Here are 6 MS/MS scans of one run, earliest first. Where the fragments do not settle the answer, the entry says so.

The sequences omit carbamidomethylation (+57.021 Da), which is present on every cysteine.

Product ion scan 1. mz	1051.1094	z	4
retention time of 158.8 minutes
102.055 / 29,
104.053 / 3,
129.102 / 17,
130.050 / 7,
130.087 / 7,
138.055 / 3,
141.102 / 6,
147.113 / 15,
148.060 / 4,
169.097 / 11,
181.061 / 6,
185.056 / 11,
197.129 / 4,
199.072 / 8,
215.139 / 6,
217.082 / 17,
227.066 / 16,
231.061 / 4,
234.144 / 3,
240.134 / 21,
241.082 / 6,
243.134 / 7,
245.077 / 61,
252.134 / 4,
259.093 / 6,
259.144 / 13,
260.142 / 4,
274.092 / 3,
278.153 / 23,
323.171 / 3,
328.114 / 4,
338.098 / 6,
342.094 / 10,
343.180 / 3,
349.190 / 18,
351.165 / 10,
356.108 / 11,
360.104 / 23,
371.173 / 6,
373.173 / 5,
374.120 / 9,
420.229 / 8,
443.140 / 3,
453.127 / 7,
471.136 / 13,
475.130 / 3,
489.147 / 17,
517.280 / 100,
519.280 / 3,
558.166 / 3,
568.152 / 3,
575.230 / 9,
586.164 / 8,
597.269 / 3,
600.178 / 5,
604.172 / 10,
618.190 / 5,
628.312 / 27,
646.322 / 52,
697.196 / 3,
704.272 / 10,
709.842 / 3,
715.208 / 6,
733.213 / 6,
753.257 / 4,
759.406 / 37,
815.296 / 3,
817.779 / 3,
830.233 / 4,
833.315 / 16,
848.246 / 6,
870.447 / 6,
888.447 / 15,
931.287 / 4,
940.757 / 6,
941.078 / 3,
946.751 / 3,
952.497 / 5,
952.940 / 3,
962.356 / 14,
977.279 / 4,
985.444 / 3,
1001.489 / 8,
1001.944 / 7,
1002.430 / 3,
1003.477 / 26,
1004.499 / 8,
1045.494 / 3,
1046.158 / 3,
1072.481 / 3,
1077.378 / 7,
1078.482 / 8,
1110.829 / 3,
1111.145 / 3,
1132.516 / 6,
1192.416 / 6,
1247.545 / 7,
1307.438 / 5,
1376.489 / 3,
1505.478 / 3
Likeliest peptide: KEDSDEEEDDDS(+79.97)EEDEEDDEDEDEDEDEIEPAAMK with an M+2 precursor [99%]
Protein match: Nucleolin (NCL, P19338); Protein's organism: Homo sapiens; Order not fixed by the main ion series: K1-D3, S4-D5, S12-D18, D19-E24
Explained peaks: y1 147.113, y2 278.153, y3 349.190, y4 420.229, y5 517.280, y5^2+ 259.144, y6 646.322, y7 759.406, y8 888.447, y9 1003.477, y10 1132.516, y11 1247.545, b3 373.173, b5 575.230, b6 704.272, b7 833.315, b8 962.356, b9 1077.378, b10 1192.416, b11 1307.438, b18^2+ 1110.829, y1-H2O 129.102, y1-NH3 130.087, y2-H2O 260.142, y6-H2O 628.312, b2-H2O 240.134, b13-H3PO4^2+ 753.257, b14-H3PO4^2+ 817.779, int. PA-CO 141.102, int. PA 169.097, int. EI-CO 215.139, int. ED-CO 217.082, int. ED-H2O 227.066, int. DD 231.061, int. EE-H2O 241.082, int. EI 243.134, int. ED 245.077, int. EE 259.093, int. EDD-H2O 342.094, int. DEE-H2O 356.108, int. EDD 360.104, int. PAAM 371.173, int. DEE 374.120, int. EDDD 475.130, int. EEDD 489.147, immonium E 102.055, immonium M 104.053

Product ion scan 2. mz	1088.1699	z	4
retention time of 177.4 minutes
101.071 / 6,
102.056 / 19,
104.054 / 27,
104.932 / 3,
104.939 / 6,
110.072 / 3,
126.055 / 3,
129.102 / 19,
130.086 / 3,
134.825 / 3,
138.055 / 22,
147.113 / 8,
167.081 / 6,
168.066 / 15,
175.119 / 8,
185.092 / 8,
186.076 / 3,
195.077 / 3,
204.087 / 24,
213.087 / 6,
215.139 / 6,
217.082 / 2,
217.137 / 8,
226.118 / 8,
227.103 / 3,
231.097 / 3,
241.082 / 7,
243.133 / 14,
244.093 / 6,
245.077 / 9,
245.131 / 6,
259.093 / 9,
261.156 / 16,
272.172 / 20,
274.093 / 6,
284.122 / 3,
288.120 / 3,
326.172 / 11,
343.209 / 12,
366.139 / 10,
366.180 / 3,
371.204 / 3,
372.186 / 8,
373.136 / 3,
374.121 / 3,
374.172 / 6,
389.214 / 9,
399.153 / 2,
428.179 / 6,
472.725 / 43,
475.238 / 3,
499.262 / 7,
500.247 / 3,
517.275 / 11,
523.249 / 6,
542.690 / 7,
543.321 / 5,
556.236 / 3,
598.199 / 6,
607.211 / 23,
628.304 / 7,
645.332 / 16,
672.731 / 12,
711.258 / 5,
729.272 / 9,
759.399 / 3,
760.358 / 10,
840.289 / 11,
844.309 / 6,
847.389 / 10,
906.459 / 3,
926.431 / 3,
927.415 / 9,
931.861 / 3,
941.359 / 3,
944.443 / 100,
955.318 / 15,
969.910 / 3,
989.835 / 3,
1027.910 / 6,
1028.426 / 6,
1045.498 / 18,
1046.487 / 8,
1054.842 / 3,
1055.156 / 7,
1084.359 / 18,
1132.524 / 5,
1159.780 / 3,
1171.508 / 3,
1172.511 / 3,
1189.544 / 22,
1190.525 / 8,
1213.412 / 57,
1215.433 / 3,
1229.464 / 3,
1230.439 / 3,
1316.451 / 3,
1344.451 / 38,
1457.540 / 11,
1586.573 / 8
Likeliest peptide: DLHDDDEDEEMLETADGES(+79.97)MNTEESNQGSTPSDQQQNK with an M+1 precursor [40%]; else DLHDDDEDEEMLETADGESMNTEES(+79.97)NQGSTPSDQQQNK with an M+1 precursor [30%]; else DLHDDDEDEEMLETADGESMNT(+79.97)EESNQGSTPSDQQQNK with an M+1 precursor [15%]; else DLHDDDEDEEMLET(+79.97)ADGESMNTEESNQGSTPSDQQQNK with an M+1 precursor [5%]
Too few site-determining ions to place the modification firmly.
Explained peaks under the best match: y1 147.113, y2 261.156, y3 389.214, y4 517.275, y5 645.332, y6 760.358, y7 847.389, y8 944.443, y8^2+ 472.725, y9 1045.498, y9^2+ 523.249, y10 1132.524, y11 1189.544, b3 366.180, b6 711.258, b8 955.318, b9 1084.359, b9^2+ 542.690, b10 1213.412, b10^2+ 607.211, b11 1344.451, b11^2+ 672.731, b12 1457.540, b12^2+ 729.272, b13 1586.573, b14^2+ 844.309, y1-H2O 129.102, y1-NH3 130.086, y3-H2O 371.204, y3-NH3 372.186, y4-H2O 499.262, y4-NH3 500.247, y5-NH3 628.304, y8-H2O 926.431, y8-NH3 927.415, y11-NH3 1172.511, y22-H2O^2+ 1229.464, b10-H2O^2+ 598.199, a11 1316.451, int. PS-H2O 167.081, int. PS 185.092, int. ET-H2O 213.087, int. LE-CO 215.139, int. ES 217.082, int. ML-CO 217.137, int. ET 231.097, int. EE-H2O 241.082, int. LE 243.133, int. DQ 244.093, int. DE 245.077, int. ML 245.131, int. EE 259.093, int. TAD 288.120, int. ADGE 373.136, int. EDE 374.121, int. EML 374.172, int. PSDQ 428.179, int. PSDQQ 556.236, immonium Q 101.071, immonium E 102.056, immonium M 104.054, immonium H 110.072

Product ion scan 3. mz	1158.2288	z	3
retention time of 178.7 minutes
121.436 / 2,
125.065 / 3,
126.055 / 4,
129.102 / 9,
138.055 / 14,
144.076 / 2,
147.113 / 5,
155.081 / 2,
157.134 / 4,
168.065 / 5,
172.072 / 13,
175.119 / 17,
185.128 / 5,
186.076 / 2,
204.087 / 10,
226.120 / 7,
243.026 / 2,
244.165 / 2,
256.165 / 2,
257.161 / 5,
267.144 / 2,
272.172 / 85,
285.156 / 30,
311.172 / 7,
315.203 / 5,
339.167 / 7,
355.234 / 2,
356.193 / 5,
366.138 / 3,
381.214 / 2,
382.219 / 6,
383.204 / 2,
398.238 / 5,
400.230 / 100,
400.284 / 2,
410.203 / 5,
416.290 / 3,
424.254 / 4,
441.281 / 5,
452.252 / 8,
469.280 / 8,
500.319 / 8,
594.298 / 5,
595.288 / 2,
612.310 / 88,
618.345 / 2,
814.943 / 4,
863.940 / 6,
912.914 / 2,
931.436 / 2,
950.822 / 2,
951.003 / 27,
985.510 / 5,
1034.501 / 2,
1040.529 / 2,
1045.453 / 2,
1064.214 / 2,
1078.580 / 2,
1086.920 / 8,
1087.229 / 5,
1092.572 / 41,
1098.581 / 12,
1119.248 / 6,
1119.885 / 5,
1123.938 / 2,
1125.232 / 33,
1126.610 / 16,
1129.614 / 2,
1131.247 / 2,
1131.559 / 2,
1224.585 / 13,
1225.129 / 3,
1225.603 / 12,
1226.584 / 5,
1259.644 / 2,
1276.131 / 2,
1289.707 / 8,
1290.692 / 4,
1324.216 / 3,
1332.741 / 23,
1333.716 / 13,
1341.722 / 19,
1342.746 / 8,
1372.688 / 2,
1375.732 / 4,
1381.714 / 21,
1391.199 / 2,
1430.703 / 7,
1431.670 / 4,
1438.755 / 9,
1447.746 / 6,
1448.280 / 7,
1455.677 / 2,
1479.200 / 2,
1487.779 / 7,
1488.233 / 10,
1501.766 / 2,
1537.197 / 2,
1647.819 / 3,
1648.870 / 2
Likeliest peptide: LAAAEETAVS(+79.97)PRKS(+79.97)PRPAGPQLFLPDPDPQR with an M+1 precursor [85%]
Protein match: Protein PAXX (PAXX, Q9BUH6); Protein's organism: Homo sapiens; Order not fixed by the main ion series: L1-A2, A4-S10, P11-K13, P15-R16, P17-D26, P29-Q30
Explained peaks: y1 175.119, y3 400.230, y5 612.310, y17^2+ 951.003, y18^2+ 1034.501, y21^2+ 1225.129, b2 185.128, b3 256.165, b16^2+ 912.914, b26^2+ 1430.703, b27^2+ 1479.200, y3-H2O 382.219, y3-NH3 383.204, y5-H2O 594.298, y5-NH3 595.288, y18-H3PO4^2+ 985.510, y22-H3PO4^2+ 1259.644, b16-H3PO4^2+ 863.940, b26-H3PO4^2+ 1381.714, a2 157.134, prec-H3PO4^3+ 1125.232, int. PAG 226.120

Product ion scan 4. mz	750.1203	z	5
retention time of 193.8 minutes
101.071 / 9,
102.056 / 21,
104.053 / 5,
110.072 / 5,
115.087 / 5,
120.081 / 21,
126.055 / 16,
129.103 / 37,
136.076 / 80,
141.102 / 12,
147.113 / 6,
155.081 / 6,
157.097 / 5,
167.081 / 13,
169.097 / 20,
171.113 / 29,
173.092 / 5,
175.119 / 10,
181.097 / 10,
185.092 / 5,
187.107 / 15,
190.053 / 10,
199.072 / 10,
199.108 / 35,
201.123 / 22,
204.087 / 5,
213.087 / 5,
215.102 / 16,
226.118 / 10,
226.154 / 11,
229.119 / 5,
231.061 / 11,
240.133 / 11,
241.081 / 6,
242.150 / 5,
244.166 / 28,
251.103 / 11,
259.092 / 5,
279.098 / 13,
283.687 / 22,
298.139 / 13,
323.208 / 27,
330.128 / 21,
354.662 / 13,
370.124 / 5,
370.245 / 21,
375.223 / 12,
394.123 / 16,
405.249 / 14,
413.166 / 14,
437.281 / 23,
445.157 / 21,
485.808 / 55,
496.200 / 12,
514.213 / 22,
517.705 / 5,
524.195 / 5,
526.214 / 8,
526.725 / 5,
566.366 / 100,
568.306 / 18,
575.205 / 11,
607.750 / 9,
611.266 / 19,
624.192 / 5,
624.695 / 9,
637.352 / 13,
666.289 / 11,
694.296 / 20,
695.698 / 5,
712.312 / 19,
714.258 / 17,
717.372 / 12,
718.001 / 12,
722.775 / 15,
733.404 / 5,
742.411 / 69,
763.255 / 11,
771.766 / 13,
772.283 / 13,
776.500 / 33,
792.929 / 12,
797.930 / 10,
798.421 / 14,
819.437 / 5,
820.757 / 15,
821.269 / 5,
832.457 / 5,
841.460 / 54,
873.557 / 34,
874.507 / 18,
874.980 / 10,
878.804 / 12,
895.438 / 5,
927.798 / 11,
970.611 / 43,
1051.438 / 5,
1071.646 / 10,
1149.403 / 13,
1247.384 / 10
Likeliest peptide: KQLS(+79.97)ES(+79.97)S(+79.97)DDDYDDVDIPTPAEDTPPPLPPKPK [90%]
Protein match: Mitogen-activated protein kinase kinase kinase kinase 1 (MAP4K1, Q92918); Protein's organism: Homo sapiens; Order not fixed by the main ion series: K1-L3, S4-E5, S6-V14, D15-I16, P19-D22, P26-L27, P28-K30
Explained peaks: y1 147.113, y2 244.166, y5 566.366, y5^2+ 283.687, y7 776.500, y8 873.557, y8^2+ 437.281, y9 970.611, y9^2+ 485.808, y10 1071.646, y14^2+ 742.411, y15^2+ 792.929, y16^2+ 841.460, y18^3+ 637.352, b3 370.245, b5 666.289, y1-H2O 129.103, y2-H2O 226.154, y14-H2O^2+ 733.404, y16-H2O^2+ 832.457, b2-NH3 240.133, b2-H2O^2+ 120.081, b5-H3PO4 568.306, b10-H3PO4 1247.384, b10-H3PO4^2+ 624.192, b13-H3PO4^2+ 820.757, b15-H3PO4^2+ 927.798, int. PA-CO 141.102, int. PA 169.097, int. PT-CO 171.113, int. PT-H2O 181.097, int. DV-CO 187.107, int. PT 199.108, int. DI-CO 201.123, int. DV 215.102, int. DI 229.119, int. DD 231.061, int. QL 242.150, int. DY-CO 251.103, int. DY 279.098, int. PAE 298.139, int. PPK 323.208, int. DDV 330.128, int. DDY 394.123, int. PPPL 405.249, int. PAED 413.166, int. DDVD 445.157, int. PAEDT 514.213, int. PTPAED 611.266, immonium Q 101.071, immonium E 102.056, immonium Y 136.076

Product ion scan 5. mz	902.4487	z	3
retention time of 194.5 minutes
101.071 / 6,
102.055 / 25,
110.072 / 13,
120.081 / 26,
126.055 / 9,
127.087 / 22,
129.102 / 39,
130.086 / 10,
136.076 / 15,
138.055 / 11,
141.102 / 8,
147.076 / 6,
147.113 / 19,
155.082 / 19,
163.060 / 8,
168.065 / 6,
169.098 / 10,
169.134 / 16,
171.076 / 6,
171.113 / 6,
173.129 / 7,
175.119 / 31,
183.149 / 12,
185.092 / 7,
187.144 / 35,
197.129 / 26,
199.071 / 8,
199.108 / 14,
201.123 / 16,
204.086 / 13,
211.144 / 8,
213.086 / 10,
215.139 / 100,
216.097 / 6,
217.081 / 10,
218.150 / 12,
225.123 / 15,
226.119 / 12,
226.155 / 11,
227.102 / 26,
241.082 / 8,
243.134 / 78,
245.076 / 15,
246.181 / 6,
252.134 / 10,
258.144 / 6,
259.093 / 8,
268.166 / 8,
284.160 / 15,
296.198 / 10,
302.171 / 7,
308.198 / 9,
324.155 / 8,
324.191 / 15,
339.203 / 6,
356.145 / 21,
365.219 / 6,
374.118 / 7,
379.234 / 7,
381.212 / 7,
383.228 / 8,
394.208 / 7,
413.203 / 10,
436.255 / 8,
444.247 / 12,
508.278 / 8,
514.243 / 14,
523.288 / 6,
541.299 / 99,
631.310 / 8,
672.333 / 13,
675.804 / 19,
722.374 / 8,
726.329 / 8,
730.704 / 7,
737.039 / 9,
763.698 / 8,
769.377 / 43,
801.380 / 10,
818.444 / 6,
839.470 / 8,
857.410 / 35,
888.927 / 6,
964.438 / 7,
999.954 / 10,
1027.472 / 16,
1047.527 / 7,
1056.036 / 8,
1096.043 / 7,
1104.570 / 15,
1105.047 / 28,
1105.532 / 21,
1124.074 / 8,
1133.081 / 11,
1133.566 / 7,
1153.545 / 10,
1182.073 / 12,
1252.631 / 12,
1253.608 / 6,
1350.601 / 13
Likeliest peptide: ELVGPPLAETVFTPKTS(+79.97)PENVQDR with an M+1 precursor [90%]; else ELVGPPLAETVFTPKT(+79.97)SPENVQDR with an M+1 precursor [5%]
Too few site-determining ions to place the modification firmly.
Protein match: E3 SUMO-protein ligase RanBP2 (RANBP2, P49792); Protein's organism: Homo sapiens; Order not fixed by the main ion series: E1-L2, P6-L7, E9-F12, P14-S17, P18-E19, N20-D23
Explained peaks under the best match: y1 175.119, y5 631.310, y7 857.410, y11 1350.601, y11^2+ 675.804, y12^2+ 726.329, y16^2+ 964.438, y17^2+ 999.954, y19^2+ 1105.047, y20^2+ 1153.545, y21^2+ 1182.073, b2 243.134, y9-H3PO4 1027.472, y9-H3PO4^2+ 514.243, y11-H3PO4 1252.631, y19-H3PO4^2+ 1056.036, y19-H2O^2+ 1096.043, y20-H3PO4^2+ 1104.570, y21-H3PO4^2+ 1133.081, b2-H2O 225.123, b3-H2O 324.191, b4-H2O 381.212, a1 102.055, a2 215.139, int. GPP 252.134, int. PPL 308.198, int. GPPL 365.219, int. PPLA 379.234, int. PPLAE 508.278, immonium Q 101.071, immonium F 120.081

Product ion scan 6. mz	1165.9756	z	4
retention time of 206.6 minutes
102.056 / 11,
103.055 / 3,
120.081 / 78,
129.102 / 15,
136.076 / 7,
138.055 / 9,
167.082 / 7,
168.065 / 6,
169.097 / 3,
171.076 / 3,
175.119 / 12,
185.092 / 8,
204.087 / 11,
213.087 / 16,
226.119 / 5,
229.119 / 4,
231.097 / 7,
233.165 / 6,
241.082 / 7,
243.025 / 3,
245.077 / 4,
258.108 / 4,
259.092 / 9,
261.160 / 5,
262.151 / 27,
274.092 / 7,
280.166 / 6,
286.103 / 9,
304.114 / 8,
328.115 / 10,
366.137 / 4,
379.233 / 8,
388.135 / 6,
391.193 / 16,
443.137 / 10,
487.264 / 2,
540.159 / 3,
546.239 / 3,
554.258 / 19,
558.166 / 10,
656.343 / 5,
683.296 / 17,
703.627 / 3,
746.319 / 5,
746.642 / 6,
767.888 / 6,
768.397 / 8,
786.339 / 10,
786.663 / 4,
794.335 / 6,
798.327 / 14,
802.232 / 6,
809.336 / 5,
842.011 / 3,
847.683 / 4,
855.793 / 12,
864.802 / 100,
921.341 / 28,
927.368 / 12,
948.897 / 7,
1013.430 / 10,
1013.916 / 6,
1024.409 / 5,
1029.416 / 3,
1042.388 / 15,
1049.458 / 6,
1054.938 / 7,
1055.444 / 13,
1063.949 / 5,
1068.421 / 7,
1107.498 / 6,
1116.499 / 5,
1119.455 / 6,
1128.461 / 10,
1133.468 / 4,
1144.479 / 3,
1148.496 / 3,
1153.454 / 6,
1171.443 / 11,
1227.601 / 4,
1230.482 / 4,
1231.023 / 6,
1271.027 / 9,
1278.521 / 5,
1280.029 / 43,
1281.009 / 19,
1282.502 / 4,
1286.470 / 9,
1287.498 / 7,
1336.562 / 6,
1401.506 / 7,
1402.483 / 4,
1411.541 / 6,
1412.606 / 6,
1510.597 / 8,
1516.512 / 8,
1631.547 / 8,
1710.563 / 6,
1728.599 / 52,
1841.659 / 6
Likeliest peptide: VPS(+79.97)ISTETEEEEVKEEETETSDLFLPDDDDEDEDEYESR with an M+1 precursor [55%]; else VPSIS(+79.97)TETEEEEVKEEETETSDLFLPDDDDEDEDEYESR with an M+1 precursor [30%]; else VPSIST(+79.97)ETEEEEVKEEETETSDLFLPDDDDEDEDEYESR with an M+1 precursor [5%]
Too few site-determining ions to place the modification firmly.
Protein match: RNA-binding protein 27 (RBM27, Q9P2N5); Protein's organism: Homo sapiens
Explained peaks under the best match: y1 175.119, y2 262.151, y3 391.193, y4 554.258, y5 683.296, y6 798.327, y7 927.368, y8 1042.388, y9 1171.443, y10 1286.470, y11 1401.506, y12 1516.512, y13 1631.547, y14 1728.599, y14^2+ 864.802, y15 1841.659, y15^2+ 921.341, b7 794.335, b9 1024.409, b10 1153.454, b11 1282.502, b12 1411.541, b13 1510.597, b16^2+ 948.897, b17^2+ 1013.430, b18^2+ 1063.949, b19^2+ 1128.461, b22^2+ 1280.029, b23^2+ 1336.562, y14-H2O 1710.563, y14-H2O^2+ 855.793, b4-H3PO4 379.233, b5-H2O 546.239, b18-H2O^2+ 1054.938, b18-NH3^2+ 1055.444, b19-H2O^2+ 1119.455, b22-H3PO4^2+ 1231.023, b22-H2O^2+ 1271.027, int. PD-CO 185.092, int. PD 213.087, int. EV 229.119, int. TE 231.097, int. LF-CO 233.165, int. EE-H2O 241.082, int. DE 245.077, int. EE 259.092, int. LF 261.160, int. TSD-H2O 286.103, int. TSD 304.114, int. PDD 328.115, int. EEE 388.135, int. PDDD 443.137, int. PDDDD 558.166, immonium E 102.056, immonium F 120.081, immonium Y 136.076

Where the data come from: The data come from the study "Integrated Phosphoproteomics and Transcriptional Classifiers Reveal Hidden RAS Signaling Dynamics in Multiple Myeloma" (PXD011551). organism=Homo sapiens. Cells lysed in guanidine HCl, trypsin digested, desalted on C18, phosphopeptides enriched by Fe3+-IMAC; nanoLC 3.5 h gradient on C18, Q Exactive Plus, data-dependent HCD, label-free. Conditions of this sample: health: multiple myeloma; strain: AMO-1; extract: phosphopeptide enrichment (Fe3+-IMAC). Digested with trypsin. MS/MS on Q Exactive Plus, fragmentation by HCD.